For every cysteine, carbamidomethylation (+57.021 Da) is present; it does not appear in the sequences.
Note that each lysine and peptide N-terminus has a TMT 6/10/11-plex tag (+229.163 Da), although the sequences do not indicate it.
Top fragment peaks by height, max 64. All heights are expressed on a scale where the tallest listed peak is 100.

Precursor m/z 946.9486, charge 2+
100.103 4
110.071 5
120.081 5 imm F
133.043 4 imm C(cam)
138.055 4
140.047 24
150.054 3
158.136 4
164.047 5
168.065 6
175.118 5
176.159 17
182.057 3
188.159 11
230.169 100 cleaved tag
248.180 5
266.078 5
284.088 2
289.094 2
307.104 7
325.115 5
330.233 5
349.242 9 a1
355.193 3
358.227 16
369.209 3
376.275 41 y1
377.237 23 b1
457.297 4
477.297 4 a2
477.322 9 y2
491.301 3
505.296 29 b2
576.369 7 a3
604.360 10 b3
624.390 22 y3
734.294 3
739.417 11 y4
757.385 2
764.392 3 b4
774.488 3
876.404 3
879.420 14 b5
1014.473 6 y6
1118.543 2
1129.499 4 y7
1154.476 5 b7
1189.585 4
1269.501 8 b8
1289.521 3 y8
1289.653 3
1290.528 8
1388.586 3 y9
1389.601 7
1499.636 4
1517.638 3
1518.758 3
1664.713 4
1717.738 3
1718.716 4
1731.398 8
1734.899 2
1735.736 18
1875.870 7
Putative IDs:
* FQVCDCDDFTK [99%]
Modified residues: only the fixed ones; Molecular formula: C76[13C]8H127N17[15N]2O26S2; Theoretical neutral mass: 1891.8850 Da; Precursor mass error: -1.3 ppm; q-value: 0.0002; Protein: EF-hand domain-containing family member C2 (NEMVEDRAFT_v1g193638, A7SUE4); Taxon: Nematostella vectensis; Observed mass: 1891.883 Da

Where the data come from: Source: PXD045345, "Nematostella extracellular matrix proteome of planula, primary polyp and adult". Organism(s): Nematostella vectensis. Enzyme: trypsin. The instrument used was Q Exactive.